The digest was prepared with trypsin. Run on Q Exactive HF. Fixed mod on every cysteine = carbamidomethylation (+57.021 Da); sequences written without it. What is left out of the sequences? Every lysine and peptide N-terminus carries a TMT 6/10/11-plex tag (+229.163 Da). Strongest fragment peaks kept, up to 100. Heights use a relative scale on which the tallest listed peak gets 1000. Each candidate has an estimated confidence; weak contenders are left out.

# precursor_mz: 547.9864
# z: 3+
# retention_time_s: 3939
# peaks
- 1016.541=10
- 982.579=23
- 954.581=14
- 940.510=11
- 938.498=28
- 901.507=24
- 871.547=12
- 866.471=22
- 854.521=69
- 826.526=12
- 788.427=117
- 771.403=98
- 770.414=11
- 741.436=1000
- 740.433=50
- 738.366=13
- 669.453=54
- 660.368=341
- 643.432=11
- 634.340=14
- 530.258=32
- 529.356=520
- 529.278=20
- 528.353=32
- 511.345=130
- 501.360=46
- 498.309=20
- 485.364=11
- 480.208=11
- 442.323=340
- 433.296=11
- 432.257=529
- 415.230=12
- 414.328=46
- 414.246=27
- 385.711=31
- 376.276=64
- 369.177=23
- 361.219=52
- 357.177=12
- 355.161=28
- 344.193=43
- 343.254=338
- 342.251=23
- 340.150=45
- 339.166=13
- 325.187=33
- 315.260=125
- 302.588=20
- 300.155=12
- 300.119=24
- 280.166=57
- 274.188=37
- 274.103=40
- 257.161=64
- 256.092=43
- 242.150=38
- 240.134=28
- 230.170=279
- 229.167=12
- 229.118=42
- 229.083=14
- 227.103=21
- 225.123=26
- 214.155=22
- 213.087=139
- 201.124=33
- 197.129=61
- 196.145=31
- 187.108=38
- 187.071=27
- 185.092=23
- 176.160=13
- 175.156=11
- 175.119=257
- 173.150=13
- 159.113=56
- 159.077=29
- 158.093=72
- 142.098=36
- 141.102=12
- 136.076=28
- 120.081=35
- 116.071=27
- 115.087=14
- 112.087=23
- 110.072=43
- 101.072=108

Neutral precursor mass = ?
M = (m/z − 1.00728) × 3 = 1640.937 Da.

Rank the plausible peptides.
IVSPDLQLDASVR (99%)

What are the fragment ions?
b5 741.436
y4 432.257
b3 529.356
y6 660.368
b2 442.323
b1 343.254
cleaved tag 230.170
y1 175.119
internal-PD 213.087
b3-H2O 511.345
a1 315.260
y7 788.427
Imm-Q 101.072
y7-NH3 771.403
y1-NH3 158.093
b6 854.521
y2-NH3 257.161
internal-VS-CO 159.113
y3 361.219
a2 414.328
a3 501.360
internal-DAS-H2O 256.092
y3-NH3 344.193
internal-DL 229.118
internal-DAS 274.103
internal-VS 187.108
internal-LQ 242.150
y2 274.188
internal-DL-CO 201.124
y5-NH3 530.258
y7-H2O++ 385.711
internal-AS 159.077
y4-H2O 414.246
internal-DA 187.071
y8 901.507
internal-SPD 300.119
Imm-R-NH3 112.087
b7 982.579
internal-SP 185.092
internal-LQ-CO 214.155
y5-H2O 529.278
a7 954.581
a6 826.526
internal-LDA 300.155
internal-DLQ 357.177
y4-NH3 415.230
y7-H2O 770.414
y9 1016.541

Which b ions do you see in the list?
b1, b2, b3, b5, b6 and b7.

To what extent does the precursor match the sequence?
Calculated m/z: 547.9840; error: +4.5 ppm.